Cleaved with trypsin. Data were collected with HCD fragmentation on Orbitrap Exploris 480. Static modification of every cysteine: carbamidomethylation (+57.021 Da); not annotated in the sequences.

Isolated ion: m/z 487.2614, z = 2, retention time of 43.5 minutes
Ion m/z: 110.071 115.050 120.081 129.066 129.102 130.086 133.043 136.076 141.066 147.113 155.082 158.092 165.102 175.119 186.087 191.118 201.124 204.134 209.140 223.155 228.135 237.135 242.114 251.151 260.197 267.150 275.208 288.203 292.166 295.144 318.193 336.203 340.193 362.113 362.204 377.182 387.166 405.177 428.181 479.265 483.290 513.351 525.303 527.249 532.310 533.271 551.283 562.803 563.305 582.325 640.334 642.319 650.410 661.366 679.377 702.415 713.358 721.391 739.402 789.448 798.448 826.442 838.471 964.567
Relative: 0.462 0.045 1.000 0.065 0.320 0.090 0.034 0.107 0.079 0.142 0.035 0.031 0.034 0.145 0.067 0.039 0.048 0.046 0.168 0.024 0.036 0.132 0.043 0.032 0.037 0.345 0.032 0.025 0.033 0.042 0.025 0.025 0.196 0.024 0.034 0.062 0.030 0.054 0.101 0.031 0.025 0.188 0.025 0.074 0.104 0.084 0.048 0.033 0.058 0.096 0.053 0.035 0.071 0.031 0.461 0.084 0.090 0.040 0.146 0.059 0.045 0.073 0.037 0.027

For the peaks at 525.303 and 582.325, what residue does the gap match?
The match is glycine (G): gap 57.022, residue mass 57.021.

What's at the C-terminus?
It is lysine (K).

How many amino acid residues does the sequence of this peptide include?
8 residues long.

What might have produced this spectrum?
FFPGSYKK 99%

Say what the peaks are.
y1+ = 147.11 | y2+ = 275.21 | y4+ = 525.30 | y5+ = 582.33 | y6+ = 679.38 | y6++ = 340.19 | y7+ = 826.44 | b2+ = 295.14 | y1-H2O+ = 129.10 | y1-NH3+ = 130.09 | y6-H2O+ = 661.37 | a2+ = 267.15 | internal-PG = 155.08 | internal-PGS = 242.11 | internal-YK = 292.17 | internal-PGSY = 405.18 | internal-PGSYK = 533.27 | imm(F) = 120.08 | imm(Y) = 136.08

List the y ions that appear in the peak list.
y1, y2, y4, y5, y6 and y7.

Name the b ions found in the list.
b2.